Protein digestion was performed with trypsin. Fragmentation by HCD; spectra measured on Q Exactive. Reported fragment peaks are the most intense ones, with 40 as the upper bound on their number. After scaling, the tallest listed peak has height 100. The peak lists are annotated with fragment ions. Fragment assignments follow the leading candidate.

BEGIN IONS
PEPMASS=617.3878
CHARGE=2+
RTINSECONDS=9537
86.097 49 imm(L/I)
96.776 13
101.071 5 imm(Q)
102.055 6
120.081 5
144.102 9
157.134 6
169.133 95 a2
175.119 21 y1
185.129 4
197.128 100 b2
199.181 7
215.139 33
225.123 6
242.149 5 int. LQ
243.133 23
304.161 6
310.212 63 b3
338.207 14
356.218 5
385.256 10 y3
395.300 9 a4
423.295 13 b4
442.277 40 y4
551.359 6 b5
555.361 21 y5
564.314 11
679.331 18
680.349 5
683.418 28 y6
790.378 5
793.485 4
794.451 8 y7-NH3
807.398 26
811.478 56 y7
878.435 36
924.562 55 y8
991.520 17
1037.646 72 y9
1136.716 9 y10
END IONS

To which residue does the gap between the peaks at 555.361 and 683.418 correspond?
A gap of 128.057 fits glutamine (Q), residue mass 128.059.

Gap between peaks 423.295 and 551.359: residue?
The spacing comes out at 128.064. That corresponds to glutamine (Q), residue mass 128.059.

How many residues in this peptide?
Residue count: 11.

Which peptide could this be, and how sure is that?
- PVLLQQIGPLR (very strong, 99%)

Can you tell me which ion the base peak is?
It is b2 at m/z 197.128: the first 2 residues (PV), charge 1+.

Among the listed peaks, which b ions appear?
b2, b3, b4 and b5.